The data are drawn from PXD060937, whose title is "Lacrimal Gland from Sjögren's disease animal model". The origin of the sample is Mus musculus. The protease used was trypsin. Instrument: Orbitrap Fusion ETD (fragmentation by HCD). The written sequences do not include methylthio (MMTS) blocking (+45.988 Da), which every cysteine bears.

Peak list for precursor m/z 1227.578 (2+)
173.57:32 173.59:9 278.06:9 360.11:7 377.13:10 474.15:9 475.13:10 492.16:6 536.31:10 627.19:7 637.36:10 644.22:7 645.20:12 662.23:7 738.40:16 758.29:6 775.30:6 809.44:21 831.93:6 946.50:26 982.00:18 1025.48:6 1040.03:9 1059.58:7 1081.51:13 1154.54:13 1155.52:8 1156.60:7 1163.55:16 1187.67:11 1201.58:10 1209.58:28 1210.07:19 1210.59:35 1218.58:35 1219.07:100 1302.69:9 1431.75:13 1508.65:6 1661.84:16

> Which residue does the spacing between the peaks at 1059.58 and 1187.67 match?
For a gap of 128.09, the match is lysine (K), with residue mass 128.09.

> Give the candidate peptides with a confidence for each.
1) QCVDSTLTEEDKIHATTFIEK (confidence 99%)

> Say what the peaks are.
parent-NH3++ (1219.07) | parent-H2O++ (1218.58) | y8 (946.50) | y7 (809.44) | y17++ (982.00) | y6 (738.40) | y20++ (1163.55) | y14 (1661.84) | b20++ (1154.54) | y12 (1431.75) | b19-NH3++ (1081.51) | y10 (1187.67) | y4 (536.31) | b4-NH3 (475.13) | b3 (377.13) | y5 (637.36) | b2 (278.06) | y11 (1302.69) | b4-H2O (474.15) | b3-NH3 (360.11) | b6-H2O (662.23) | y9 (1059.58) | b4 (492.16) | b7-H2O (775.30) | b13 (1508.65)

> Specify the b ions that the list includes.
b2, b3, b4, b13 and b20.

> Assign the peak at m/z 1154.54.
m/z 1154.54, ion b20++, the first 20 residues (QCVDSTLTEEDKIHATTFIE), charge 2+.

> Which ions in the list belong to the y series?
y4, y5, y6, y7, y8, y9, y10, y11, y12, y14, y17 and y20.

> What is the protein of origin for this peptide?
ABPA20 (Scgb1b20, E9PWZ2), residues 66 to 86; number of other genes with the same peptide: 1.